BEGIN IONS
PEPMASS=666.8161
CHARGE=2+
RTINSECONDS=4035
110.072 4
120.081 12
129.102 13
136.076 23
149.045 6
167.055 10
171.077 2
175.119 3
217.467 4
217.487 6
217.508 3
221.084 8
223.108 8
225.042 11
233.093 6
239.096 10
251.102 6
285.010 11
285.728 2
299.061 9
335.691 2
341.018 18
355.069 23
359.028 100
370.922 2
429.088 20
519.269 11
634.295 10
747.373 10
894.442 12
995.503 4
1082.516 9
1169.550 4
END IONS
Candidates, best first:
1) YSSTFLDSAWR	firm
Mods: none
Calculated monoisotopic mass: 1331.6146 Da
Share of listed intensity explained: 31%
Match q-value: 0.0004
Residues the ladder does not order: S8-W10
Ions assigned: 120.081 imm(F), 136.076 imm(Y), 175.119 y1, 223.108 a2, 233.093 b2-H2O, 251.102 b2, 519.269 y4, 634.295 y5, 747.373 y6, 894.442 y7, 995.503 y8, 1082.516 y9, 1169.550 y10

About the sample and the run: Organism: Mus musculus. Conditions of this sample: strain: NRAS-mutated mouse melanoma cells; material: cultured melanoma cells; medium: HAM F-12 with 10% fetal bovine serum; extract: anti-ARAF immunoprecipitation, on-bead tryptic digest. Enzyme: trypsin. How were the spectra acquired? On Q Exactive HF-X, using HCD.